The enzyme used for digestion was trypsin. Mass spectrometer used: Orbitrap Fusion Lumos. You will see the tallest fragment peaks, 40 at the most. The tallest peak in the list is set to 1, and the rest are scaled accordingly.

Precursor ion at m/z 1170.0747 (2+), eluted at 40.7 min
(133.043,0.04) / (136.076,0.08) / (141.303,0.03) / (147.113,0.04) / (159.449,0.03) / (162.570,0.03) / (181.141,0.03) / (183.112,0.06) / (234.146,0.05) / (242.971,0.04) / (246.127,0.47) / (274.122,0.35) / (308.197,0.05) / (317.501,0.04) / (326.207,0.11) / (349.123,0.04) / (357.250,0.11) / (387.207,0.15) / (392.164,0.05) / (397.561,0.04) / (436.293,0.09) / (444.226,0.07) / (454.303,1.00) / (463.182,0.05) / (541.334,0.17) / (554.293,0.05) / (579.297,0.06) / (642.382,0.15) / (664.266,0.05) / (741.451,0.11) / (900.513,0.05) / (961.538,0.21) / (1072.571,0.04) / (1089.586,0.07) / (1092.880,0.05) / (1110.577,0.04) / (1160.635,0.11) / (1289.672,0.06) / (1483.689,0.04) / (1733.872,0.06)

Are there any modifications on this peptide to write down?
Yes, it bears carbamidomethylation on C1.

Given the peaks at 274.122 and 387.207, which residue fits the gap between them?
The gap comes to 113.085. The residue that fits is leucine or isoleucine (L/I), residue mass 113.084.

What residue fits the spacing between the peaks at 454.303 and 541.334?
They sit 87.031 apart, and that matches serine (S) (residue mass 87.032).

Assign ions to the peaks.
y1 +K (147.113) | y3 +PL (357.250) | y4 +P (454.303) | y5 +S (541.334) | y6 +T (642.382) | y7 +V (741.451) | y9 +GY (961.538) | y10 +Q (1089.586) | y11 +A (1160.635) | y12 +E (1289.672) | b2 +C[+57.0215]L (274.122) | b3 +I (387.207) | b4 +G (444.226) | y4-18 (436.293) | y10-17 (1072.571) | a1 (133.043) | a2 (246.127) | int. PPL (308.197) | immonium Y (136.076)

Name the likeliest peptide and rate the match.
C[+57.0215]LIGYSNNQEAQGYVTSPPLK - confident, 99%

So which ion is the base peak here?
The signal at m/z 454.303 corresponds to y4, namely the last 4 residues (PPLK), charge 1+.

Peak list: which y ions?
y1, y3, y4, y5, y6, y7, y9, y10, y11 and y12.

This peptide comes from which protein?
Uncharacterized protein (CTM46_00600, A0A2D3LHS1), residues 596 to 616; number of other genes with the same peptide: 13.